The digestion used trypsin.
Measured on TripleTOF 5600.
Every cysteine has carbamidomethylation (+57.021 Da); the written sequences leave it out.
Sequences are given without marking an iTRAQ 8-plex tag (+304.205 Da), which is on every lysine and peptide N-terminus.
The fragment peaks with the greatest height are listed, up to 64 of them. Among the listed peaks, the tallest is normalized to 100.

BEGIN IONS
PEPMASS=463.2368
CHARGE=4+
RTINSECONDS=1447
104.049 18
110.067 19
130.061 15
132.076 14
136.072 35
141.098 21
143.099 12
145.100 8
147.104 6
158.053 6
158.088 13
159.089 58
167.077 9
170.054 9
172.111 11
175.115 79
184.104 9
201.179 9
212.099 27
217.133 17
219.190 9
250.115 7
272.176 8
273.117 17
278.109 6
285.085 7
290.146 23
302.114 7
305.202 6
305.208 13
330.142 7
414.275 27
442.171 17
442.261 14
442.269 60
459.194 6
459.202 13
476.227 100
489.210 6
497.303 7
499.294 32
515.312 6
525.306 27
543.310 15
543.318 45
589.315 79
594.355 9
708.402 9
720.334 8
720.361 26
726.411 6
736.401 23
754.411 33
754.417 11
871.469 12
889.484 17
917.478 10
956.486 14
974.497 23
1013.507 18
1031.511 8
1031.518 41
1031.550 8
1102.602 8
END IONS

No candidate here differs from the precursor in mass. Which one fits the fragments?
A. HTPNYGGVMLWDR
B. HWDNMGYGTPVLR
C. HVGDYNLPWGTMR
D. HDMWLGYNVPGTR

Option A.

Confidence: very high
Peak annotations: y3 at 476.227, y4 at 589.315, b1 at 442.269, b2 at 543.318, b7 at 1031.518, b2-H2O at 525.306, a1 at 414.275, y5 at 720.361, b6 at 974.497, b4-H2O at 736.401, y2 at 290.146, b7-H2O at 1013.507, a5 at 889.484, y2-NH3 at 273.117, b6-H2O at 956.486, y3-NH3 at 459.202, b4 at 754.417, b5 at 917.478, internal WD at 302.114, internal PNYGG at 489.210